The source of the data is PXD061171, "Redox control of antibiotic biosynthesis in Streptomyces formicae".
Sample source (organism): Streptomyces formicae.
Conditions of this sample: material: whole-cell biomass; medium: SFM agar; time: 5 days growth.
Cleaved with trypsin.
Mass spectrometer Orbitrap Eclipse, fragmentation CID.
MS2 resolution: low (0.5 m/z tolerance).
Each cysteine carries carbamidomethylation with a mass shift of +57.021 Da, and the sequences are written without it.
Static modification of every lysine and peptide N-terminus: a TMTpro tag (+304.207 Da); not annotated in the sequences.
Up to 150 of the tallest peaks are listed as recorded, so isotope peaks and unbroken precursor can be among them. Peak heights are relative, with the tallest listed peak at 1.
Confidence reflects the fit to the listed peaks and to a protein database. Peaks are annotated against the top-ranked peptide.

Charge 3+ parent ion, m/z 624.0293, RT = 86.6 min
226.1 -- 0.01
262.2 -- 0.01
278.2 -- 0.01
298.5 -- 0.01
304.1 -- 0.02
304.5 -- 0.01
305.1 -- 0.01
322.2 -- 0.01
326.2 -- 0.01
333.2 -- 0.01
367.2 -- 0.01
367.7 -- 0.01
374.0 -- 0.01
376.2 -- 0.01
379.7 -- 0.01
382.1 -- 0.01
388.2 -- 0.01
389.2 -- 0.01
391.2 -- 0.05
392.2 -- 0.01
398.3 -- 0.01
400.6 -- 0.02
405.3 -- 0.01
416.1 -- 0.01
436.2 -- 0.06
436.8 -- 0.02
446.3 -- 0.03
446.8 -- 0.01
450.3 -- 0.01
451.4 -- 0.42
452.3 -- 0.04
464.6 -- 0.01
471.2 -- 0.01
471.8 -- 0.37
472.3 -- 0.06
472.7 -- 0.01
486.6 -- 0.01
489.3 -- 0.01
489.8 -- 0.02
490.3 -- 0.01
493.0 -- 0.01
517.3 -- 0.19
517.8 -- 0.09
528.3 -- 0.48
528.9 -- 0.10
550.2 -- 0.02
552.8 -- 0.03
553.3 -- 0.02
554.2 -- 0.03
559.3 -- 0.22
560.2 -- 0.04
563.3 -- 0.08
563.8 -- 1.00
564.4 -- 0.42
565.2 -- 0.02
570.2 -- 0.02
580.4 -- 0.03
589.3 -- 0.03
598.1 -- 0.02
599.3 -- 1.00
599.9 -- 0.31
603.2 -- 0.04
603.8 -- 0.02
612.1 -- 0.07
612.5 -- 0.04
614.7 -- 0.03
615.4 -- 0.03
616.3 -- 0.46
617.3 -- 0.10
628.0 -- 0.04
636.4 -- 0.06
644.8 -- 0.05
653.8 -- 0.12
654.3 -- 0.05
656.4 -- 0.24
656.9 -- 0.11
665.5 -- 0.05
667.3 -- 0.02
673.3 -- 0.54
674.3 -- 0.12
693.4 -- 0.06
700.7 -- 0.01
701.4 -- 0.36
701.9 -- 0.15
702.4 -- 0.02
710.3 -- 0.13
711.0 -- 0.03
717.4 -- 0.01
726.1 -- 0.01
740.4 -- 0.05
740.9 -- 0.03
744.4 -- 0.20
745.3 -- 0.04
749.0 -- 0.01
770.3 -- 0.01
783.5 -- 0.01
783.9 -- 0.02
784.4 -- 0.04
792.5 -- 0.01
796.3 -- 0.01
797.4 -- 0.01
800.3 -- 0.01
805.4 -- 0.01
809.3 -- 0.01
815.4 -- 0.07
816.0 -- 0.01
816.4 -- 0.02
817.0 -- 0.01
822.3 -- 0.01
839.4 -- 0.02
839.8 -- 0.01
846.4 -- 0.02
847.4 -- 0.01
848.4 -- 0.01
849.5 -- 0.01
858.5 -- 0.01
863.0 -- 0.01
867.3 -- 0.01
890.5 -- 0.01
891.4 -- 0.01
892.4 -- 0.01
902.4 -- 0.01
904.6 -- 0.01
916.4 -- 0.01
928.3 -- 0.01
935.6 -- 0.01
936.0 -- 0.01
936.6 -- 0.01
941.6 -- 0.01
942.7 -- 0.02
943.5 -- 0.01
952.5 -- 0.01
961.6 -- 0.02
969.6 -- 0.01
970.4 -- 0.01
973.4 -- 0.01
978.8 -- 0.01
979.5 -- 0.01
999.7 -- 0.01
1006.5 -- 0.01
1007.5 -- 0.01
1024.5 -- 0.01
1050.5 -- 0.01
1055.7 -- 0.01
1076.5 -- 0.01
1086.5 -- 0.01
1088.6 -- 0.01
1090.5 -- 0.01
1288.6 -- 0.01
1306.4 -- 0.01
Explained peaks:
- 391.2: y3
- 559.3: y5
- 616.3: y6
- 673.3: y7
- 744.4: y8
- 815.4: y9
- 701.4: b4
- 942.7: b7
- 471.8: b7(2+)
- 528.3: b8(2+)
- 563.8: b9(2+)
- 628.0: b11(2+)
- 599.3: b10(2+) or y6-NH3
- 656.4: b12(2+) or y7-NH3
- 392.2: y3 13C
- 560.2: y5 13C
- 617.3: y6 13C
- 674.3: y7 13C
- 745.3: y8 13C
- 943.5: b7 13C
ID: SLPVVAALAAGGPASER [0.99]
Backbone bonds with an ion: 8 of 16 | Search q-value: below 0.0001 | Precursor neutral mass: 1869.066 Da | Residues the ladder does not order: S1-V4, V5-A7, P13-A14, S15-R17